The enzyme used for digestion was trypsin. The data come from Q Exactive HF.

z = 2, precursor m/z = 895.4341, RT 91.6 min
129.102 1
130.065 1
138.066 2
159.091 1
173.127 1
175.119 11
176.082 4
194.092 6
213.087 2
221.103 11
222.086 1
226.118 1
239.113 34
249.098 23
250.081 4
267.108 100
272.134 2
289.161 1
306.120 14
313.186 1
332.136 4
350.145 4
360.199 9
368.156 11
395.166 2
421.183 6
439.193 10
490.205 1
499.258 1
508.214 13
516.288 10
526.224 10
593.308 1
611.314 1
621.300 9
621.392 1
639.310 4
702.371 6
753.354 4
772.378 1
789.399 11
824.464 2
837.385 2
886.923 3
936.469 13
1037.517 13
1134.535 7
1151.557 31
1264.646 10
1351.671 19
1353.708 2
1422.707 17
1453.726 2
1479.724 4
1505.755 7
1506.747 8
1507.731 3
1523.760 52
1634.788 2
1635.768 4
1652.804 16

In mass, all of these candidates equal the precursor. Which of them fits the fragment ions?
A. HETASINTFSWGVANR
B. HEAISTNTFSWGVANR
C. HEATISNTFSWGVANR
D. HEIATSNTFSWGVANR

Select A (HETASINTFSWGVANR).

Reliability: 99%
Ion assignments: 159.091 (W immonium), 175.119 (y1), 239.113 (a2), 249.098 (b2-H2O), 267.108 (b2), 272.134 (y2-NH3), 289.161 (y2), 350.145 (b3-H2O), 360.199 (y3), 368.156 (b3), 421.183 (b4-H2O), 439.193 (b4), 499.258 (y5-NH3), 508.214 (b5-H2O), 516.288 (y5), 526.224 (b5), 611.314 (a6), 621.300 (b6-H2O), 639.310 (b6), 702.371 (y6), 753.354 (b7), 772.378 (y7-NH3), 789.399 (y7), 886.923 (parent-NH3^2), 936.469 (y8), 1037.517 (y9), 1134.535 (y10-NH3), 1151.557 (y10), 1264.646 (y11), 1351.671 (y12), 1422.707 (y13), 1505.755 (y14-H2O), 1506.747 (y14-H2O isotope), 1523.760 (y14), 1634.788 (y15-H2O), 1635.768 (y15-NH3), 1652.804 (y15)